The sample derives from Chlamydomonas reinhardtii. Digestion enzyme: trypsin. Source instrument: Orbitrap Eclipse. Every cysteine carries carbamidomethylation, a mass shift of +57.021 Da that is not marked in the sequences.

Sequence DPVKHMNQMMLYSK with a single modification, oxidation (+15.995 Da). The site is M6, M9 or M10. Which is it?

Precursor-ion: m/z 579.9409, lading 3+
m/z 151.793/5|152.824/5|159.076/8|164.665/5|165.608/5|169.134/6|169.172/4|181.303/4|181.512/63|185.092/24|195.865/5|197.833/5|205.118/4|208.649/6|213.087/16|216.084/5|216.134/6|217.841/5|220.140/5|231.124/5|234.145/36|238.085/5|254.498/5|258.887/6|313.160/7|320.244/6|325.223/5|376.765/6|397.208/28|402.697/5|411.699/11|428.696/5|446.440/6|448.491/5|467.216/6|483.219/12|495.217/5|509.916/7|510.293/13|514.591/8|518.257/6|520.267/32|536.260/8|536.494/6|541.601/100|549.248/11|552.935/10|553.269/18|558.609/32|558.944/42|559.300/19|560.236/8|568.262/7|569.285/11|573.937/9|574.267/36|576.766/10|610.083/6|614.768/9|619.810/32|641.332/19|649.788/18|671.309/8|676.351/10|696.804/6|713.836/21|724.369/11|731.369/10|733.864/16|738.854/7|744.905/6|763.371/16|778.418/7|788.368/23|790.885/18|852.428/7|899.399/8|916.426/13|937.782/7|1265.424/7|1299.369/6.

The site is M9: DPVKHMNQM[Oxidation]MLYSK. b9 2+ at 549.248 and y5 at 641.332 can be explained by M9 but not by M10. Take b7 2+ at 411.699, y6 at 788.368 and y7 at 916.426: this evidence fits M9 and not M6.

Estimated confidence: high
Ion assignments: 185.092 = a2, 213.087 = b2, 216.134 = y2-H2O, 234.145 = y2, 325.223 = internal PVK, 397.208 = y3, 402.697 = b7-H2O 2+, 411.699 = b7 2+, 467.216 = b8-NH3 2+, 510.293 = y4, 541.601 = y13 3+, 549.248 = b9 2+, 558.609 = parent-CH4SO 3+, 558.944 = parent-CH4SO 3+ isotope, 559.300 = b5-H2O, 573.937 = parent-H2O 3+, 574.267 = parent-NH3 3+, 614.768 = b10 2+, 641.332 = y5, 649.788 = y10 2+, 671.309 = b11 2+, 713.836 = y11 2+, 724.369 = y6-CH4SO, 731.369 = y12-CH4SO 2+, 763.371 = y12 2+, 788.368 = y6, 852.428 = y7-CH4SO, 899.399 = y7-NH3, 916.426 = y7